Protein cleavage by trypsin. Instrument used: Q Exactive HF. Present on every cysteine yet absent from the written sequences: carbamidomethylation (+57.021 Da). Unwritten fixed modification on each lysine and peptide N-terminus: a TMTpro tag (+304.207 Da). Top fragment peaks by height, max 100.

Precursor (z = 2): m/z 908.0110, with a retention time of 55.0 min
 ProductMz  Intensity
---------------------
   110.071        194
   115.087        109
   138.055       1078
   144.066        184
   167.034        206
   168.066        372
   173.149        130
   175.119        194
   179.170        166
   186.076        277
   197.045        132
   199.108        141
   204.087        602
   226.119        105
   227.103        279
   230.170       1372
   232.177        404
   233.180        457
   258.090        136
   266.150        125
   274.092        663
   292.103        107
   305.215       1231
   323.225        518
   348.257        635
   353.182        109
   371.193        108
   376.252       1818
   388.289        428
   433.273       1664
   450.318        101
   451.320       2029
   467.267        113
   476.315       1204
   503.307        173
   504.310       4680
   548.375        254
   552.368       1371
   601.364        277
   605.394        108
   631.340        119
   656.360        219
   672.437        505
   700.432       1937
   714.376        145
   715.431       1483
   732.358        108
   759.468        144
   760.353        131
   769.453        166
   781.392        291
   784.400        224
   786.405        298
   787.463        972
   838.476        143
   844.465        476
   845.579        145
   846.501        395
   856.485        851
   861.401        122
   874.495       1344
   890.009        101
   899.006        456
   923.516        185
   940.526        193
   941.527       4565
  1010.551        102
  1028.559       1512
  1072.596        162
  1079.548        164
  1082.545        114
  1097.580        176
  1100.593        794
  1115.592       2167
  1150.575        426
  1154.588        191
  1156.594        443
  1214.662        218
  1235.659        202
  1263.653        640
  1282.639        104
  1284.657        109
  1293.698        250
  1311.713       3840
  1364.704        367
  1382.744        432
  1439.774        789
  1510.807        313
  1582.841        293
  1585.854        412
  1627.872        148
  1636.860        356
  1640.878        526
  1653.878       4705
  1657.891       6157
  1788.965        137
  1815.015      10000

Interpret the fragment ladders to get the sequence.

Charge 2+ and m/z 908.0110 put the neutral mass of the precursor at 1814.007 Da.

The y ions, taken from the C-terminus, build up from water plus a proton (19.018):
y1 451.320: +432.302 = K(+304.21)
y2 552.368: +101.048 = T
y3 715.431: +163.063 = Y
y5 941.527: +226.096 = a mass that would fit E + P
y6 1028.559: +87.032 = S
y7 1115.592: +87.033 = S
y8 1214.662: +99.070 = V
y9 1311.713: +97.051 = P
y10 1382.744: +71.031 = A
y11 1439.774: +57.030 = G
Final y -> MH+: 375.24 = A with the terminal +304.21

With a proton (1.007) as the starting point, the b ladder from the N-terminus reads:
b1 376.252: +375.245 = A with the terminal +304.21
b2 433.273: +57.021 = G
b3 504.310: +71.037 = A
b4 601.364: +97.054 = P
b5 700.432: +99.068 = V
b6 787.463: +87.031 = S
b7 874.495: +87.032 = S
b9 1100.593: +226.098 = a mass that would fit E + P
b10 1263.653: +163.060 = Y
b11 1364.704: +101.051 = T
From: last b ion; to: whole peptide (MH+ - H2O); difference: 432.30 = K(+304.21)

So far the sequence reads AGAPVSS<gap 226.098>YTK, with masses in place of the unread parts.

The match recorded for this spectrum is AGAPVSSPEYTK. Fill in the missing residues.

PE accounts for the 226.098 gap (calc. 226.095).
Its calculated mass is 1814.007 Da, and the precursor gives 1814.007.

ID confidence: secure
Interpreted peaks: y1 = 451.320, y2 = 552.368, y3 = 715.431, y5 = 941.527, y6 = 1028.559, y7 = 1115.592, y8 = 1214.662, y9 = 1311.713, y9(2+) = 656.360, y10 = 1382.744, y11 = 1439.774, b1 = 376.252, b2 = 433.273, b3 = 504.310, b4 = 601.364, b5 = 700.432, b6 = 787.463, b7 = 874.495, b9 = 1100.593, b10 = 1263.653, b11 = 1364.704, y5-H2O = 923.516, y6-H2O = 1010.551, y7-H2O = 1097.580, y9-H2O = 1293.698, b6-H2O = 769.453, b7-H2O = 856.485, a1 = 348.257, a3 = 476.315, a5 = 672.437, a6 = 759.468, a7 = 846.501, a9 = 1072.596, a10 = 1235.659, precursor-H2O(2+) = 899.006, precursor = 1815.015, internal PE-CO = 199.108, internal GAP = 226.119, internal PE = 227.103, internal PVSS = 371.193, tag ion = 305.215